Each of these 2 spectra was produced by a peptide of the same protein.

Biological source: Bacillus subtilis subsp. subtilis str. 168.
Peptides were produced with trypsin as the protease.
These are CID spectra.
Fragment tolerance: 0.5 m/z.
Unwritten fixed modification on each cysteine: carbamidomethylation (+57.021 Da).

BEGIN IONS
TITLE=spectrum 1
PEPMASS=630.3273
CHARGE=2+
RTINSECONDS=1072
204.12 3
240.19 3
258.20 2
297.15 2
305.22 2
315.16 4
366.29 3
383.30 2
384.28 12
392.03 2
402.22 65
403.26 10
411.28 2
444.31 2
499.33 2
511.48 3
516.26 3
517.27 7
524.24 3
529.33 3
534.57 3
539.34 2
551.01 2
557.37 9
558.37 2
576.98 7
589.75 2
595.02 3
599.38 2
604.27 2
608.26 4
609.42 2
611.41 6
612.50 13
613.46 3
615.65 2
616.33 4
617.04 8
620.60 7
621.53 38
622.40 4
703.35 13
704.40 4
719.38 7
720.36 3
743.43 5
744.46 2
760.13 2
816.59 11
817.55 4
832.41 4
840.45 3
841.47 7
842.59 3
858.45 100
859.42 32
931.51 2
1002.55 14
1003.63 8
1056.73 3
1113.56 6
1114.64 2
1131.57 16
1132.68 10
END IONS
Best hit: KEGEISVDPTGK
Match probability: 99%
Alternatives: none in contention
Ion assignments:
y_2 204.12
y_3 305.22
y_4 402.22
y_5 517.27
y_7 703.35
y_8 816.59
y_10 1002.55
y_11 1131.57
b_2 258.20
b_3 315.16
b_4 444.31
b_5 557.37
b_7 743.43
b_8 858.45
y_4-H2O 384.28
y_5-H2O 499.33
b_2-H2O 240.19
b_3-H2O 297.15
b_5-H2O 539.34
b_8-H2O 840.45
b_8-NH3 841.47
a_5 529.33
parent-H2O^2 621.53
y_4 isotope 403.26
b_5 isotope 558.37
y_7 isotope 704.40
b_7 isotope 744.46
y_8 isotope 817.55
b_8-NH3 isotope 842.59
b_8 isotope 859.42
y_10 isotope 1003.63
y_11 isotope 1132.68

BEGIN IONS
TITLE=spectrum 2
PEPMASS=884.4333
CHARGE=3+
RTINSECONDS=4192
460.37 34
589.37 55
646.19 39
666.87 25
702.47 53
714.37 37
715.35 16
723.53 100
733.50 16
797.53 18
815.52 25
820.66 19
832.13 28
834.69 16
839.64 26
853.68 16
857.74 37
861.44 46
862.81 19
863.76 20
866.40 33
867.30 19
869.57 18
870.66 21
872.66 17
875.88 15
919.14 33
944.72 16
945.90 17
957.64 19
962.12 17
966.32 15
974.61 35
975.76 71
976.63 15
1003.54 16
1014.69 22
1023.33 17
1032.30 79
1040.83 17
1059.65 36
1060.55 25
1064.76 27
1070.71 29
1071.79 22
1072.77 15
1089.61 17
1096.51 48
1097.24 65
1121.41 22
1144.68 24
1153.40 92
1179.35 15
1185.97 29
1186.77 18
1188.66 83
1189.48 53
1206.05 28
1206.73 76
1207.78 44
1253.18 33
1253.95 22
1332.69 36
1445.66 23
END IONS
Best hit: QNQFQSQIDDQIFDELLELAEK
Match probability: 99%
Alternatives: none in contention
Ion assignments:
y_4 460.37
y_5 589.37
y_6 702.47
y_7 815.52
y_8 944.72
y_9 1059.65
y_10 1206.73
y_14^2 839.64
y_17^2 1003.54
b_6 733.50
b_7 861.44
b_8 974.61
b_9 1089.61
b_11 1332.69
b_11^2 666.87
b_12 1445.66
b_12^2 723.53
b_15^2 919.14
b_16^2 975.76
b_17^2 1032.30
b_18^2 1096.51
b_19^2 1153.40
b_20^2 1188.66
b_21^2 1253.18
b_12-H2O^2 714.37
y_9 isotope 1060.55
y_10 isotope 1207.78

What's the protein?
Uncharacterized protein YlxR (ylxR, P32728).

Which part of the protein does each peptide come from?
KEGEISVDPTGK (31-42), QNQFQSQIDDQIFDELLELAEK (67-88).

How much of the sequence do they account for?
Out of 91 residues, 34; that is 37%.